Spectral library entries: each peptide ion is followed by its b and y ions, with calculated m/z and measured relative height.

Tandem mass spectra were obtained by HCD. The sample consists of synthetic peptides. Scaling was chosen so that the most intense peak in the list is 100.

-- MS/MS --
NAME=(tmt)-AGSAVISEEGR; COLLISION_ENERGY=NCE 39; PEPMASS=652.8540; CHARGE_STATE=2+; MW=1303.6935
Peak m/z,rel_int,label
175.119,32,y1+
232.140,79,y2+
301.207,29,b1+
358.229,11,b2+
361.183,42,y3+
445.261,22,b3+
490.226,5,y4+
516.298,60,b4+
577.258,13,y5+
615.366,100,b5+
690.342,13,y6+
728.450,39,b6+
789.410,9,y7+
815.482,19,b7+
860.447,9,y8+
944.525,16,b8+
947.479,8,y9+
1004.501,28,y10+
1073.568,14,b9+
1130.589,13,b10+

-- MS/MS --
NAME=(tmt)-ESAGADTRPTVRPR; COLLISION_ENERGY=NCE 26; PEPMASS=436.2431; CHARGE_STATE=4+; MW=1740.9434
Peak m/z,rel_int,label
328.202,100,y8+++
363.224,1,y6++
446.245,2,b2+
491.799,1,y8++
517.282,2,b3+
574.303,3,b4+
692.376,1,y13++
760.367,28,b6+

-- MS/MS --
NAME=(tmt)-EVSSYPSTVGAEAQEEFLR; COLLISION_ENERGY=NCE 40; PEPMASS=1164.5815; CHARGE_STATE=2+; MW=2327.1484
Peak m/z,rel_int,label
175.119,38,y1+
288.203,5,y2+
359.213,100,b1+
435.271,19,y3+
458.281,45,b2+
545.313,47,b3+
564.314,19,y4+
632.345,57,b4+
675.338,2,y12++
693.357,5,y5+
795.409,37,b5+
821.415,6,y6+
892.452,31,y7+
979.493,6,b7+
1021.495,4,y8+
1080.541,5,b8+
1092.532,4,y9+
1149.553,20,y10+
1179.609,3,b9+
1236.631,4,b10+
1248.622,10,y11+
1307.668,3,b11+
1349.670,5,y12+
1436.702,10,y13+
1533.754,46,y14+
1696.818,6,y15+
1783.850,5,y16+
1870.882,7,y17+
1969.950,3,y18+

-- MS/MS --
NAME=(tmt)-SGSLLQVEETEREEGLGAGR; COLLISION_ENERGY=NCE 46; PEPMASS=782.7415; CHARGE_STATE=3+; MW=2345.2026
Peak m/z,rel_int,label
175.119,48,y1+
232.140,8,y2+
303.178,5,y3+
317.202,13,b1+
360.199,14,y4+
374.224,13,b2+
461.256,71,b3+
472.749,6,y9++
530.305,34,y6+
574.340,100,b4+
587.794,4,y11++
652.315,3,y12++
687.424,44,b5+
788.390,15,y8+
815.482,25,b6+
844.439,2,b13++
914.551,3,b7+
937.471,2,b15++
1043.593,3,b8+
1172.636,2,b9+

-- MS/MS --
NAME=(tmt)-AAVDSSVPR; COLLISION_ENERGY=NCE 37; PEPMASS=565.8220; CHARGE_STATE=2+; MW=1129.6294
Peak m/z,rel_int,label
175.119,13,y1+
272.172,21,y2+
301.207,17,b1+
371.240,5,y3+
372.244,17,b2+
458.272,3,y4+
471.313,14,b3+
545.304,100,y5+
586.340,72,b4+
660.331,9,y6+
673.372,19,b5+
759.400,12,y7+
760.404,65,b6+
830.437,23,y8+
859.472,25,b7+

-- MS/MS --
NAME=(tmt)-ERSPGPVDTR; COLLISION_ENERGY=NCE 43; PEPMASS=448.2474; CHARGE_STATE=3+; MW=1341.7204
Peak m/z,rel_int,label
175.119,27,y1+
258.161,19,b2++
276.167,100,y2+
294.161,2,y5++
301.677,4,b3++
359.213,6,b1+
378.714,14,b5++
391.194,5,y3+
427.240,10,b6++
476.774,5,b7++
490.262,4,y4+
515.314,2,b2+
534.288,22,b8++
587.315,8,y5+
644.336,8,y6+
741.389,7,y7+
756.420,3,b5+
828.421,2,y8+

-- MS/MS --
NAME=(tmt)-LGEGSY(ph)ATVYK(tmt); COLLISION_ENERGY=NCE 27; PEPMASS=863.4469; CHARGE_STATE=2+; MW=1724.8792
Peak m/z,rel_int,label
343.254,74,b1+
376.276,76,y1+
400.276,27,b2+
529.318,100,b3+
539.339,78,y2+
586.340,17,b4+
638.407,16,y3+
673.372,9,b5+
692.323,3,y10++
739.455,12,y4+
810.492,13,y5+
916.401,7,b6+
987.439,7,b7+
1053.522,5,y6+
1088.486,6,b8+
1140.554,8,y7+
1187.555,19,b9+
1197.575,35,y8+
1326.618,4,y9+
1350.618,19,b10+
1383.640,26,y10+

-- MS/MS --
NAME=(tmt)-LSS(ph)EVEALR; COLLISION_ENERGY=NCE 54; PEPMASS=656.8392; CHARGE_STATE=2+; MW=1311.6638
Peak m/z,rel_int,label
175.119,100,y1+
288.203,8,y2+
343.254,41,b1+
359.240,24,y3+
430.286,15,b2+
488.283,4,y4+
587.351,8,y5+

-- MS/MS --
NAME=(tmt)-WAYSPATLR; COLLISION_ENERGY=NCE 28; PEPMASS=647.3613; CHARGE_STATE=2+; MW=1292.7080
Peak m/z,rel_int,label
175.119,100,y1+
288.203,8,y2+
416.250,91,b1+
487.287,53,b2+
557.341,22,y5+
644.373,31,y6+
650.350,42,b3+
737.382,64,b4+
807.436,56,y7+
878.473,96,y8+
905.472,32,b6+
1006.520,38,b7+
1119.604,23,b8+

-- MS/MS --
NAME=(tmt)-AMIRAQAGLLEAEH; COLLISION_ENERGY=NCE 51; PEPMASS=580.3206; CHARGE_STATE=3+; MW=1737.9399
Peak m/z,rel_int,label
156.077,100,y1+
301.207,14,b1+
351.220,3,b4++
432.248,16,b2+
450.768,4,b6++
486.287,4,b7++
514.797,15,b8++
545.332,11,b3+
571.339,12,b9++
627.881,3,b10++
692.403,2,b11++
772.470,3,b5+
900.529,1,b6+
1028.587,4,b8+

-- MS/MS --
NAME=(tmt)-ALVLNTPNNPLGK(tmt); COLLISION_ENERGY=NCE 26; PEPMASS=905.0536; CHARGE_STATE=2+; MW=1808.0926
Peak m/z,rel_int,label
301.207,20,b1+
376.276,16,y1+
414.291,39,b2+
433.297,30,y2+
484.790,2,y7++
513.360,69,b3+
535.314,2,y8++
546.381,2,y3+
626.444,54,b4+
643.434,46,y4+
648.877,3,y10++
740.487,40,b5+
754.954,3,y12++
757.477,9,y5+
841.534,83,b6+
871.520,4,y6+
968.573,100,y7+
1052.630,7,b8+
1069.620,31,y8+
1166.673,28,b9+
1183.663,43,y9+
1263.726,1,b10+
1296.747,45,y10+
1376.810,12,b11+
1395.816,19,y11+
1433.831,6,b12+
1508.900,10,y12+